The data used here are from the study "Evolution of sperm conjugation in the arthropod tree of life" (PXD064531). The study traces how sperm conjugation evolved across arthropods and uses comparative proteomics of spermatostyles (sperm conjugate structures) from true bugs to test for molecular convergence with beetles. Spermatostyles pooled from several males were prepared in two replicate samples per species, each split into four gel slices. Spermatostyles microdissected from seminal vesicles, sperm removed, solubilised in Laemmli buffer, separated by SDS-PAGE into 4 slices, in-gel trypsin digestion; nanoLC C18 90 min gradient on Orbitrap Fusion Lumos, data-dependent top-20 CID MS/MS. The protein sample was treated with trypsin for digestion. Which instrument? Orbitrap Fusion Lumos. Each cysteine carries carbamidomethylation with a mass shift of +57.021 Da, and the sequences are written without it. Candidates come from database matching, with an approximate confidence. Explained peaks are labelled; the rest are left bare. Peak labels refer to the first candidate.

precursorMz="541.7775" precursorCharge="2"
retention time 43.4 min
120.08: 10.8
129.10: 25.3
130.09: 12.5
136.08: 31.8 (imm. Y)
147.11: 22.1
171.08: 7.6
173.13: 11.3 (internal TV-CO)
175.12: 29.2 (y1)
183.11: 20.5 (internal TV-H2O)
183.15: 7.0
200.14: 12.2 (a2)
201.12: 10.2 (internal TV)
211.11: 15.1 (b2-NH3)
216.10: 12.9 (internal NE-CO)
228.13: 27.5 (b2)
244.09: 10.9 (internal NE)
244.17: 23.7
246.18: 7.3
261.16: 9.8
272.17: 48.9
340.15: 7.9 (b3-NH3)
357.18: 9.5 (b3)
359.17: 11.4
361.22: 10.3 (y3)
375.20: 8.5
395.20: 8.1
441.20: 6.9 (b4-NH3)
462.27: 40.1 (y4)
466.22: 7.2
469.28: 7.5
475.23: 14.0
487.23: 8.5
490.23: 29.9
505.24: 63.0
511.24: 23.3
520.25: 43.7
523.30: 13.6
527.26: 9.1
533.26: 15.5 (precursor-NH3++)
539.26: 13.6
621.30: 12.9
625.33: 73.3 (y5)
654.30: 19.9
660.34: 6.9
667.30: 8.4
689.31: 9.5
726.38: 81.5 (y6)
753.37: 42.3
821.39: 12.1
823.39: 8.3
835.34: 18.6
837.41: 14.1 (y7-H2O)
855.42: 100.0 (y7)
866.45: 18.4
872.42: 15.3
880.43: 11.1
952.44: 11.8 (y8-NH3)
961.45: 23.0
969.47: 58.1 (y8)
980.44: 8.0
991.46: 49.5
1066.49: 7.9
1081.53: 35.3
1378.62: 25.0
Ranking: {"LNETYTVSR": 0.99}
Modifications: none | Calculated mass: 1081.5404 Da | Backbone bonds with an ion: 7 of 8 | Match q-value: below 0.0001 | Neutral mass: 1081.540 Da